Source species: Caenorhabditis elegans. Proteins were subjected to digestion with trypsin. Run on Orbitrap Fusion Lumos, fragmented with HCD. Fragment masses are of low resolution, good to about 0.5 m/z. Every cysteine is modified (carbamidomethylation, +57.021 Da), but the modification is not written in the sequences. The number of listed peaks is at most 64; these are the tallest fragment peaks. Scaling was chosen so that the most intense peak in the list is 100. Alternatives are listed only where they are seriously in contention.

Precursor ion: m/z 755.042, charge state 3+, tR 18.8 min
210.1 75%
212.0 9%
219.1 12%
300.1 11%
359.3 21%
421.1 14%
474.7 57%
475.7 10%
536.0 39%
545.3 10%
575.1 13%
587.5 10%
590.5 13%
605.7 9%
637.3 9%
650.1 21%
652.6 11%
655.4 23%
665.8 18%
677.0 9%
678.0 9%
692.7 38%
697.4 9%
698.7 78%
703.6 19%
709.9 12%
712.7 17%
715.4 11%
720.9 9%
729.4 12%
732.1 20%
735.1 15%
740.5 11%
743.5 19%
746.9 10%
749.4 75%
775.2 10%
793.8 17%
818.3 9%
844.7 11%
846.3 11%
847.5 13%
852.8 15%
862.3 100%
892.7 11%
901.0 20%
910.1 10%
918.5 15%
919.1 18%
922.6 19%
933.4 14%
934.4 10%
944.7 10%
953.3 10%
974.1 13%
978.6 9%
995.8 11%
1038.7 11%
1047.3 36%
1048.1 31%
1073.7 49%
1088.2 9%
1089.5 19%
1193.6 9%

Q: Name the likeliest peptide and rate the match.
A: AVEQLHEEQEHSMKIDALR (prob. 0.99)

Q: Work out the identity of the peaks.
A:
300.1 → b3
359.3 → y3
536.0 → y9++
587.5 → y5
655.4 → y11-H2O++ or y16+++
665.8 → b11++
697.4 → y6-H2O or b18+++
698.7 → y17+++
715.4 → y6
749.4 → precursor-H2O+++
775.2 → b13++
793.8 → y13++
846.3 → y7
862.3 → y14++
918.5 → y15++ or b8-H2O
933.4 → y8
934.4 → y8 iso1
953.3 → b16++
1047.3 → y17++
1193.6 → b10

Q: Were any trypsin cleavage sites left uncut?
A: n = 1; after K14.

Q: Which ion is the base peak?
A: m/z 862.3 represents y14++, namely the last 14 residues (HEEQEHSMKIDALR), charge 2+.

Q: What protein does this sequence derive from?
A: Paramyosin (unc-15, P10567), residues 693 to 711.

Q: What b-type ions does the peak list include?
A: b3, b10, b11, b13 and b16.